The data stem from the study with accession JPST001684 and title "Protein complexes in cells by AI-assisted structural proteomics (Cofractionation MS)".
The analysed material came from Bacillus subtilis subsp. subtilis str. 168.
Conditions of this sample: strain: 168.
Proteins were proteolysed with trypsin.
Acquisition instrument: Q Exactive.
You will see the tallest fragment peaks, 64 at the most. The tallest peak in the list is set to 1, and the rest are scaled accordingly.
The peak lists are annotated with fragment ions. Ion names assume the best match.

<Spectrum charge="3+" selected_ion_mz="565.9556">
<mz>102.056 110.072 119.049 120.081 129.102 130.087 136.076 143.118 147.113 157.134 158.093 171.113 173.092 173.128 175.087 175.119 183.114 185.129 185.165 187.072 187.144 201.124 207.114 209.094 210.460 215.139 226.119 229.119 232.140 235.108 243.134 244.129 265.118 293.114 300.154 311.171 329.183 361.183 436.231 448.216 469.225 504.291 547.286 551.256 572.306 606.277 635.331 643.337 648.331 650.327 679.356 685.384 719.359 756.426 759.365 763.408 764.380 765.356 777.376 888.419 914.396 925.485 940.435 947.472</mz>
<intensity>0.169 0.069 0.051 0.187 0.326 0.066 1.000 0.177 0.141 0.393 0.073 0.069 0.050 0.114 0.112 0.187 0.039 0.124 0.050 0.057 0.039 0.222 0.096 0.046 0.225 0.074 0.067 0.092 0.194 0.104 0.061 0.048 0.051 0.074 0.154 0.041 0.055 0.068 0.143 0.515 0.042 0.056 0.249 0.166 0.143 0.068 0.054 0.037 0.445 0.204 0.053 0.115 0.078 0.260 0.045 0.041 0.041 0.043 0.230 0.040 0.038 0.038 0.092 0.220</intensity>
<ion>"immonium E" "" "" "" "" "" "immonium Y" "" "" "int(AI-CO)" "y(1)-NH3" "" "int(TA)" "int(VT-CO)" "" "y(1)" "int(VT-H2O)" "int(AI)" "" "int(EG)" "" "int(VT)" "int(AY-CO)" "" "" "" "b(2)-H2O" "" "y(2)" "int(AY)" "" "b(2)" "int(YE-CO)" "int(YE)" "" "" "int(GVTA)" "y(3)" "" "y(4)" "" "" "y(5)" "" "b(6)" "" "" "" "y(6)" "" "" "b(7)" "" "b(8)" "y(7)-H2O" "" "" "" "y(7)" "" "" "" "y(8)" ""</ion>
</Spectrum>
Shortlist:
#1 DKGVTAIAYETVSEGR, probability 99%
Molecular formula: C72H118N20O27 | Precursor mass error: -1.5 ppm | Share of listed intensity explained: 61% | Bonds covered: 11 of 15 | From protein: Alanine dehydrogenase (ald, Q08352) | Residues: 108-123 | Organism: Bacillus subtilis | Measured neutral mass: 1694.845 Da